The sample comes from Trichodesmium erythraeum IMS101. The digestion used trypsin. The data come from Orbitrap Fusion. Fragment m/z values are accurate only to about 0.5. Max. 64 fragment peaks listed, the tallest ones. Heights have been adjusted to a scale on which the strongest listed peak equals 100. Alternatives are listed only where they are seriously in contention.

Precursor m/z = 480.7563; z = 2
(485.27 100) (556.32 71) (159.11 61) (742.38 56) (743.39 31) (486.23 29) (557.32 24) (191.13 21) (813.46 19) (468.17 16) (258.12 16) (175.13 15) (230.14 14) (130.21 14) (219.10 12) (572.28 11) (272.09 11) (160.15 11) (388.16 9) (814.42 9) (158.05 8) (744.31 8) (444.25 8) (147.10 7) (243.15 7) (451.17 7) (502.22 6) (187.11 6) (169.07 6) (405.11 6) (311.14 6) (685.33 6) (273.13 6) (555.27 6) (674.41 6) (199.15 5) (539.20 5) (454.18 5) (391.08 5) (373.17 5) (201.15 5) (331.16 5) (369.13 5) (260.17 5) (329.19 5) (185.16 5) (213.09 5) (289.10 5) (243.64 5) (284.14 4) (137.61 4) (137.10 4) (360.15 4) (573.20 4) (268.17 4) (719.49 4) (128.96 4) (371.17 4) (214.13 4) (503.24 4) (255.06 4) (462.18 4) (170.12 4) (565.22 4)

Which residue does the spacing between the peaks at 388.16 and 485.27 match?
The residue matching the gap of 97.11 is proline (P), residue mass 97.05.

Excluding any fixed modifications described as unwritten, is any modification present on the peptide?
No modifications to list.

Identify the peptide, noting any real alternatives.
FAWAPVNR 99%

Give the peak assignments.
158.05,y1-NH3
159.11,immonium W
175.13,y1
191.13,a2
201.15,b2-H2O
219.10,b2
243.15,y4++
272.09,y2-NH3
289.10,y2
371.17,y3-NH3
388.16,y3
405.11,b3
468.17,y4-NH3
485.27,y4
486.23,y4 13C
555.27,b5-H2O
556.32,y5
557.32,y5 13C
742.38,y6
743.39,y6 13C
813.46,y7
814.42,y7 13C

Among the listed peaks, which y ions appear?
y1, y2, y3, y4, y5, y6 and y7.

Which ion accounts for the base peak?
m/z 485.27 is assigned as y4, that is, the last 4 residues (PVNR), charge 1+.

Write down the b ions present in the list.
b2 and b3.